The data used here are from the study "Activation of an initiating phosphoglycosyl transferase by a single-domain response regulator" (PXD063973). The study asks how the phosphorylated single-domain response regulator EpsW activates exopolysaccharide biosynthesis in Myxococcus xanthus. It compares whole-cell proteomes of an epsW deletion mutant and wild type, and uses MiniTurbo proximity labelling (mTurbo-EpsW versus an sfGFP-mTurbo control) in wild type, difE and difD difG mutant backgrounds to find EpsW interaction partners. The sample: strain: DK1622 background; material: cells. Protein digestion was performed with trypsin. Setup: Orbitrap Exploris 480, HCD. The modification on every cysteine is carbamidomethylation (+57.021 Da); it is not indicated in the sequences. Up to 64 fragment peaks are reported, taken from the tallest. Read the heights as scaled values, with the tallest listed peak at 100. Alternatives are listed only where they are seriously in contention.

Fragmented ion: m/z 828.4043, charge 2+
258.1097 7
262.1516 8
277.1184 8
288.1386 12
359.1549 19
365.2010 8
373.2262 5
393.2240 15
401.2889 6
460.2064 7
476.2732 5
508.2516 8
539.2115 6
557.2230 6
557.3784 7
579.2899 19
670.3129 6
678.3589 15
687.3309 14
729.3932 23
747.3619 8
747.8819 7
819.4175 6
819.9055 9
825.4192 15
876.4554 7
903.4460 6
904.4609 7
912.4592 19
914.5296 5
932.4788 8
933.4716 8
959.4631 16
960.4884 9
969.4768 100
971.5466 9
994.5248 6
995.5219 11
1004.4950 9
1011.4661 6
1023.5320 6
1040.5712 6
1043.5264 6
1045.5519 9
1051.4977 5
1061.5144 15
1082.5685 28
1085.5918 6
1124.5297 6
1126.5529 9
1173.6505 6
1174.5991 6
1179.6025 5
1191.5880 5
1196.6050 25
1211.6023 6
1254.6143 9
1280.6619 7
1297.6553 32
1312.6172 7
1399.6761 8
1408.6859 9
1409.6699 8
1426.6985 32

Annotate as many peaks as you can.
393.2240 y3 +AFR | 508.2516 y4 +D | 579.2899 y5 +A | 678.3589 y6 +V | 825.4192 y7 +F | 912.4592 y8 +S | 969.4768 y9 +G | 1082.5685 y10 +L | 1196.6050 y11 +N | 1297.6553 y12 +T | 1426.6985 y13 +E | 359.1549 b3 +TQE | 460.2064 b4 +T | 687.3309 b6 +NL | 1408.6859 y13-H2O | 1409.6699 y13-NH3 | 557.2230 b5-NH3 | 670.3129 b6-NH3 | 258.1097 int QE

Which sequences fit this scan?
#1 TQETNLGSFVADAFR, 0.99